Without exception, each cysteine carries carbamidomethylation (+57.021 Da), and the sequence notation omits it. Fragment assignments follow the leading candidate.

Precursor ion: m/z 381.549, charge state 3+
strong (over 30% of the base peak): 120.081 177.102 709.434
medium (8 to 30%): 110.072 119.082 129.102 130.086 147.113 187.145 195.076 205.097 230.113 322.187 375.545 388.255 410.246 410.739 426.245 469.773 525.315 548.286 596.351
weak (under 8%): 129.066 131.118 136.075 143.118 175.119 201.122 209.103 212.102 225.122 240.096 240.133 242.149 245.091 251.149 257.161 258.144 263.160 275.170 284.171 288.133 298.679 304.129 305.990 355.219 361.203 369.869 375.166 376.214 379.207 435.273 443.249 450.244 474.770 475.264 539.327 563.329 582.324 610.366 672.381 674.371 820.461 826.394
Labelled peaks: 110.07 is imm(H); 120.08 is imm(F); 129.10 is y1-H2O+; 130.09 is y1-NH3+; 147.11 is y1+; 177.10 is a2+; 205.10 is b2+; 209.10 is int(AH); 212.10 is int(TQ-H2O); 230.11 is int(TQ); 242.15 is int(QL); 251.15 is int(HL); 257.16 is y2-H2O+; 258.14 is y2-NH3+; 263.16 is y4++; 275.17 is y2+; 288.13 is b3-H2O+; 298.68 is y5++; 322.19 is int(LAH); 355.22 is y6++; 375.55 is precursor-H2O+++; 379.21 is int(HLQ); 388.26 is y3+; 410.74 is y7-NH3++; 435.27 is int(LAHL); 450.24 is int(QLAH); 469.77 is y8++; 525.32 is y4+; 596.35 is y5+; 709.43 is y6+; 820.46 is y7-NH3+
Possible sequences: {"GFTQLAHLQK": "99%"}
Molecular formula: C52H83N15O14; Theoretical neutral mass: 1141.6244 Da; Backbone bonds with an ion: 7 of 9; Source protein: PR domain zinc finger protein 1 (PRDM1, O75626); Taxon: Homo sapiens; Residues whose order the peaks leave open: G1-F2, T3-Q4

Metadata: Derived from Homo sapiens. For digestion, trypsin was used. MS/MS fragmentation: HCD.